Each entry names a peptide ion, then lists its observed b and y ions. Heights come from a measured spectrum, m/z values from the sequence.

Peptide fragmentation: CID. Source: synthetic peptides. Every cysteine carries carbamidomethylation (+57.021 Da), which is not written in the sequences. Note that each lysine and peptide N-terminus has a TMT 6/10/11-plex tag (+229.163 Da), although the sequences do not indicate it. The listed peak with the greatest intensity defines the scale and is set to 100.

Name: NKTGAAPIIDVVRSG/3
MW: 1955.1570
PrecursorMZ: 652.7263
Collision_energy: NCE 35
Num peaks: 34
319.1725 1 y3
344.2131 2 b1
351.2392 3 b2 2+
401.7630 5 b3 2+
418.2408 2 y4
429.7558 2 y8 2+
430.2737 10 b4 2+
465.7923 34 b5 2+
478.2822 3 y9 2+
501.3109 62 b6 2+
513.8007 3 y10 2+
517.3093 45 y5
549.8372 9 b7 2+
577.8300 2 y12 2+
606.3793 20 b8 2+
628.3539 2 y13 2+
632.3362 10 y6
662.9213 6 b9 2+
701.4710 1 b2
720.4348 100 b10 2+
745.4203 12 y7
769.9689 11 b11 2+
806.9828 5 y14 2+
819.5032 4 b12 2+
858.5043 4 y8
859.5402 3 b4
930.5773 6 b5
955.5571 29 y9
1001.6144 10 b6
1026.5942 5 y10
1097.6313 2 y11
1098.6671 1 b7
1154.6528 3 y12
1255.7004 2 y13

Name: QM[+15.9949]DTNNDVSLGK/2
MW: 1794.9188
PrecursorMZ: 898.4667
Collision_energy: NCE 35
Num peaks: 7
433.2972 33 y2
620.2911 67 b3
633.4133 33 y4
732.4817 100 y5
1064.4517 67 b7
1163.5200 17 b8
1176.6422 100 y9

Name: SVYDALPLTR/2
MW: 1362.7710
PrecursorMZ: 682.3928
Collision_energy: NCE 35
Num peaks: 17
276.1666 2 y2
317.2022 11 b1
389.2507 1 y3
416.2707 12 b2
486.3035 14 y4
579.3340 8 b3
599.3875 4 y5
670.4246 100 y6
694.3609 94 b4
765.3980 23 b5
785.4516 8 y7
878.4821 50 b6
948.5149 19 y8
975.5349 1 b7
1047.5834 10 y9
1088.6189 5 b8
1189.6666 5 b9